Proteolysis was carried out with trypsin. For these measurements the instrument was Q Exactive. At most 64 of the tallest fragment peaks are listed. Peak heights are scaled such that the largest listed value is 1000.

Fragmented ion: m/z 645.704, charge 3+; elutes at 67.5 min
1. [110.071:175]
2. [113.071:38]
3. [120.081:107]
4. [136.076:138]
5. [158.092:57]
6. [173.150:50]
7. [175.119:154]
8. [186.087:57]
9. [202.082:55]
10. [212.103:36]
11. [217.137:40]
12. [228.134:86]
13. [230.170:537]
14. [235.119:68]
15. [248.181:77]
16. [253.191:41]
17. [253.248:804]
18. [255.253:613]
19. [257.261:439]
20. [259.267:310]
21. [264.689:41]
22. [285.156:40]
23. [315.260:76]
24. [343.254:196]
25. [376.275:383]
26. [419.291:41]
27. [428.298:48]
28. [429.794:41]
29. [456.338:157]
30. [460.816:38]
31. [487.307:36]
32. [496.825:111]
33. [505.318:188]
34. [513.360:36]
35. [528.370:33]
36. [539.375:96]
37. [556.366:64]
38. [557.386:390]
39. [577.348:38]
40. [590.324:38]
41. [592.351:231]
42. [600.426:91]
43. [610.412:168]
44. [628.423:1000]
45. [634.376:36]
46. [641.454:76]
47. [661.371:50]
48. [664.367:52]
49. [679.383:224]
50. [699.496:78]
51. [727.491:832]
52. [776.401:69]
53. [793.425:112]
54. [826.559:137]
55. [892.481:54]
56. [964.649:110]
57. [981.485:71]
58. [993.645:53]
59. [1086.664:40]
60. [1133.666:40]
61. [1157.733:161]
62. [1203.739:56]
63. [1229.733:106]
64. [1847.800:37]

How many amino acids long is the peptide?
Peptide length = 14 residues.

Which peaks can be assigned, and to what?
158.092 -> internal-QG-CO, 186.087 -> internal-QG, 202.082 -> internal-NS, 228.134 -> internal-VQ, 230.170 -> cleaved tag, 285.156 -> internal-VQG, 315.260 -> a1, 343.254 -> b1, 376.275 -> y1, 456.338 -> b2, 487.307 -> y2-H2O, 505.318 -> y2, 539.375 -> b3-H2O, 557.386 -> b3, 592.351 -> y3, 600.426 -> a4, 610.412 -> b4-H2O, 628.423 -> b4, 661.371 -> y4-H2O, 679.383 -> y4, 699.496 -> a5, 727.491 -> b5, 776.401 -> y5-NH3, 793.425 -> y5, 826.559 -> b6, 981.485 -> y7

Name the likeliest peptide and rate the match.
(tmt)-ILTAVVQGMNSSEK(tmt) (confidence 99%)

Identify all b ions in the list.
b1, b2, b3, b4, b5 and b6.

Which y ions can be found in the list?
y1, y2, y3, y4, y5 and y7.